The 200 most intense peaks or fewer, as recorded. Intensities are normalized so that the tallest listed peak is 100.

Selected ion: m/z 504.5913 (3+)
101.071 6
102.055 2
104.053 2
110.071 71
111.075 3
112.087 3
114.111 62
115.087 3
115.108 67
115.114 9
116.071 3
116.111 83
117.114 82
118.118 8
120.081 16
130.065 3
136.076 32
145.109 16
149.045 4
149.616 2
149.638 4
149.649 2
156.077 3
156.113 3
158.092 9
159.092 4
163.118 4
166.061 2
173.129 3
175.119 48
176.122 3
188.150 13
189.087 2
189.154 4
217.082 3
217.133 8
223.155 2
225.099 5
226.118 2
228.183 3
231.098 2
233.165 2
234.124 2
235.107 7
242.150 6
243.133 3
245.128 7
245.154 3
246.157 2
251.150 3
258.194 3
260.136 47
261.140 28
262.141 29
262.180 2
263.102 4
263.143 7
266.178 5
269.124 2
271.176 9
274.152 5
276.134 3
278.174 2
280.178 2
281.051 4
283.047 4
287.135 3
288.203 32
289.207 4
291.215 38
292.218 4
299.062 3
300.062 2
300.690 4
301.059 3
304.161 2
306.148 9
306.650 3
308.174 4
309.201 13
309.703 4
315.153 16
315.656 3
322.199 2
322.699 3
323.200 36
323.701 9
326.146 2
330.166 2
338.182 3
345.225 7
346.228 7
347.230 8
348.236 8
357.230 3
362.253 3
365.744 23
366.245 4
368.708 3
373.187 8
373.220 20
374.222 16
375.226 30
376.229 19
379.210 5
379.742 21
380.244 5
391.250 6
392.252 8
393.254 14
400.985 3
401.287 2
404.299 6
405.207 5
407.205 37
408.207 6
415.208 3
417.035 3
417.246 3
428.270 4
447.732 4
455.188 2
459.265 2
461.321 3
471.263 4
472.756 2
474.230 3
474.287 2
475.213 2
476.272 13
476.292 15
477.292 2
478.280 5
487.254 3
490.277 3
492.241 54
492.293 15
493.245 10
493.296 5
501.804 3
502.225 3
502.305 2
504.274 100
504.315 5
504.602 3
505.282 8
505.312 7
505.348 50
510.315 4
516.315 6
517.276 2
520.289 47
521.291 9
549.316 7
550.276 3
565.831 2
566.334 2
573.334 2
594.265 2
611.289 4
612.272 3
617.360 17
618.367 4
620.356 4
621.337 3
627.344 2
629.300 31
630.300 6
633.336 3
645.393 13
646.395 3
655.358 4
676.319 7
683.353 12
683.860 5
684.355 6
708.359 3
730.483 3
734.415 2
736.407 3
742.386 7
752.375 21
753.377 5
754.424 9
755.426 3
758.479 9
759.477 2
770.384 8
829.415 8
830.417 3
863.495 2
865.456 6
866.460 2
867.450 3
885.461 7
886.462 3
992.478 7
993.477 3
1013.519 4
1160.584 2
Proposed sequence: [iTRAQ4plex]-DFIYSLHSTER, 99%
Modifications: an iTRAQ 4-plex tag on the N-terminus; Chemical formula: C65[13C]3H102N17[15N]O21; Calculated monoisotopic mass: 1510.7538 Da; Precursor mass error: -1.1 ppm; Share of listed intensity explained: 49%; Cleavages seen: 10 of 10; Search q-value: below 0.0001; Protein: Transmembrane protein 65 (Tmem65, Q4VAE3); Location: 68-78
Ion assignments: {"175.119": "y1", "304.161": "y2", "405.207": "y3", "492.241": "y4", "629.300": "y5", "315.153": "y5++", "742.386": "y6", "829.415": "y7", "415.208": "y7++", "992.478": "y8", "260.136": "b1", "407.205": "b2", "520.289": "b3", "683.353": "b4", "770.384": "b5", "158.092": "y1-NH3", "287.135": "y2-NH3", "474.230": "y4-H2O", "475.213": "y4-NH3", "611.289": "y5-H2O", "612.272": "y5-NH3", "306.148": "y5-H2O++", "752.375": "b5-H2O", "865.456": "b6-H2O", "379.210": "a2", "492.293": "a3", "655.358": "a4", "189.087": "internal-ST", "223.155": "internal-LH-CO", "225.099": "internal-HS", "231.098": "internal-TE", "251.150": "internal-LH", "326.146": "internal-HST", "338.182": "internal-SLH", "455.188": "internal-HSTE", "102.055": "immonium E", "110.071": "immonium H", "112.087": "immonium R-NH3", "120.081": "immonium F", "136.076": "immonium Y", "145.109": "cleaved tag", "114.111": "reporter", "115.108": "reporter", "115.114": "reporter", "116.111": "reporter", "117.114": "reporter", "111.075": "immonium H isotope", "118.118": "reporter isotope", "176.122": "y1 isotope", "306.650": "y5-H2O++ isotope", "315.656": "y5++ isotope", "408.207": "b2 isotope", "493.245": "y4 isotope", "493.296": "a3 isotope", "521.291": "b3 isotope", "630.300": "y5 isotope", "684.355": "b4 isotope", "753.377": "b5-H2O isotope", "830.417": "y7 isotope", "866.460": "b6-H2O isotope", "993.477": "y8 isotope"}

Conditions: Taxon: Mus musculus. Experimental condition: material: sperm; itraq mix: Cmtm4 knockout and wild type. Digestion of the proteins employed trypsin. Measurements were performed with Q Exactive as the instrument.